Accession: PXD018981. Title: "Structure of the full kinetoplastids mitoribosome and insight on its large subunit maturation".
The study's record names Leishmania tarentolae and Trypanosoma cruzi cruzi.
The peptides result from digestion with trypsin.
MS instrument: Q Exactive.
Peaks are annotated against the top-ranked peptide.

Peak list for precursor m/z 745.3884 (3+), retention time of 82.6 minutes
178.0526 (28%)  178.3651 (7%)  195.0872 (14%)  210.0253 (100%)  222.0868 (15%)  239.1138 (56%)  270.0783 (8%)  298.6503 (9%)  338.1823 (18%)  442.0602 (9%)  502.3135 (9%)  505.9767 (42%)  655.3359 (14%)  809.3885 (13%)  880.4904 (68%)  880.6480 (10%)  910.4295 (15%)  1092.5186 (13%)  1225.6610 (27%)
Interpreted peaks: 655.3359 -> y5, 880.4904 -> y7, 1225.6610 -> y10, 239.1138 -> b2, 338.1823 -> b3, 809.3885 -> b7, 910.4295 -> b8
Candidates, best first:
1. THVLEDNTVTMIPKHELEK (probable)
Molecular formula: C97H160N26O32S; Calculated monoisotopic mass: 2233.1413 Da; Backbone bonds with an ion: 7 of 18; Observed mass: 2233.143 Da; Residues the ladder does not order: T1-H2, L4-N7, T10-I12, P13-K14, H15-K19